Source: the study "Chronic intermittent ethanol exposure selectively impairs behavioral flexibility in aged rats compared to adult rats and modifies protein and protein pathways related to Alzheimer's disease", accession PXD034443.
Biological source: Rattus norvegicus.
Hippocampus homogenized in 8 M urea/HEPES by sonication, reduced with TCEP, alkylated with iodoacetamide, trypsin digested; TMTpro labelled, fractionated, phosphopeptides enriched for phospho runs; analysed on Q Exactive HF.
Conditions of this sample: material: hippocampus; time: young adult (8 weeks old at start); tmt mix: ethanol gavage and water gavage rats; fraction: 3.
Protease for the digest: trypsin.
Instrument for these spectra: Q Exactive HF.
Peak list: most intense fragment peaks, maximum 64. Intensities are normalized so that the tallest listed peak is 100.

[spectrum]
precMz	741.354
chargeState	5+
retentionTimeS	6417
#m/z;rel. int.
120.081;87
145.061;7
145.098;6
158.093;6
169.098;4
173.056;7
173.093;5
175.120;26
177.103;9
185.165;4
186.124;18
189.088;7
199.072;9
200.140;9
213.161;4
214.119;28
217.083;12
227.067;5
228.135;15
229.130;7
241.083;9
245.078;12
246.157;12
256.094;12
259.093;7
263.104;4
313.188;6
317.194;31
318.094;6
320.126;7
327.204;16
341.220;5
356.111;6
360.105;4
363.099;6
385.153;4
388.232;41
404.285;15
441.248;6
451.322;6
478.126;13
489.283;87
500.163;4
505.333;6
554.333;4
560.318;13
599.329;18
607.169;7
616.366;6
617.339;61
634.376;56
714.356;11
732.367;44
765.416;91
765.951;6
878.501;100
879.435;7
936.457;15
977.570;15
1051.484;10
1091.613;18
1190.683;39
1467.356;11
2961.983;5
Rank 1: (tmtpro)-VTEMLVNVLNIC(cam)SDDELGSEEDGFDGATAAAR
Est. probability: 0.99
PTMs: a TMTpro tag on the N-terminus and carbamidomethylation on C12; Calculated monoisotopic mass: 3701.7361 Da; Matched intensity: 93%; Source protein: Protein phosphatase 3 catalytic subunit alpha (Ppp3ca, P63329); Location: 361-392
Peak labels:
y1	175.120
y2	246.157
y3	317.194
y4	388.232
y5	489.283
y6	560.318
y7	617.339
y8	732.367
y9	879.435
y10	936.457
y11	1051.484
b1	404.285
b2	505.333
b3	634.376
b4	765.416
b5	878.501
b6	977.570
b7	1091.613
b8	1190.683
y1-NH3	158.093
y2-NH3	229.130
y7-H2O	599.329
y8-H2O	714.356
b3-H2O	616.366
GS internal	145.061
AT-CO internal	145.098
DG internal	173.056
AT internal	173.093
LV-CO internal	185.165
VN-CO internal	186.124
SE-CO internal	189.088
SE-H2O internal	199.072
LN-CO internal	200.140
LV internal	213.161
VN internal	214.119
SE internal	217.083
DE-H2O internal	227.067
LN internal	228.135
EE-H2O internal	241.083
DE internal	245.078
EE internal	259.093
FD internal	263.104
VNV internal	313.188
SDD internal	318.094
DGF internal	320.126
LVN internal	327.204
LNI internal	341.220
DDE internal	360.105
C(cam)SD internal	363.099
NVLN internal	441.248
C(cam)SDD internal	478.126
Imm-F	120.081